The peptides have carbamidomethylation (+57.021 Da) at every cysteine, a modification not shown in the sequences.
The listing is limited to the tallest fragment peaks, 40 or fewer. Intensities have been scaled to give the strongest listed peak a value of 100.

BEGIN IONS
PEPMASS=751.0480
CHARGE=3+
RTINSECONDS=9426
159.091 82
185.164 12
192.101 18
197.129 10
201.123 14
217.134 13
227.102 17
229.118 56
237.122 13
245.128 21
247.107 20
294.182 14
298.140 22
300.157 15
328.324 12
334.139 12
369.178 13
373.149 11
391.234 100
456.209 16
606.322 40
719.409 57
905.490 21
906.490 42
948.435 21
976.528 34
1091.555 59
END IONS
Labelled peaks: y2 +FK = 294.182; y3 +P = 391.234; y5 +NT = 606.322; y6 +L = 719.409; y7 +W = 905.490; y8 +A = 976.528; y9 +D = 1091.555; b9 = 948.435; b2-H2O = 247.107; b3-H2O = 334.139; a2 = 237.122; internal-VE-CO = 201.123; internal-PF-CO = 217.134; internal-PE = 227.102; internal-VE = 229.118; internal-PF = 245.128; internal-PEA = 298.140; internal-AVE = 300.157; internal-PEAA = 369.178; internal-DAW = 373.149; imm. W = 159.091
First choice: YTSPEAAVEVLDAWLNTPFK (fairly high)
Modifications: none
Elemental formula: C105H155N23O32
Monoisotopic mass: 2250.1208 Da
Cleavages seen: 8 of 19

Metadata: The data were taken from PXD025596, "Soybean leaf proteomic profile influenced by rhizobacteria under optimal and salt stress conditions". Sample species: Glycine max. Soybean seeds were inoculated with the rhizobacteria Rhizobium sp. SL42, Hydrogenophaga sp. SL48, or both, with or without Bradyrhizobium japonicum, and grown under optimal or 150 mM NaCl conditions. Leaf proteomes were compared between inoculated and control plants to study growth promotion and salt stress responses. Conditions of this sample: material: leaf; setting: growth chamber, vermiculite; time: 28 days after planting. Digested with trypsin. Spectra from Q Exactive HF.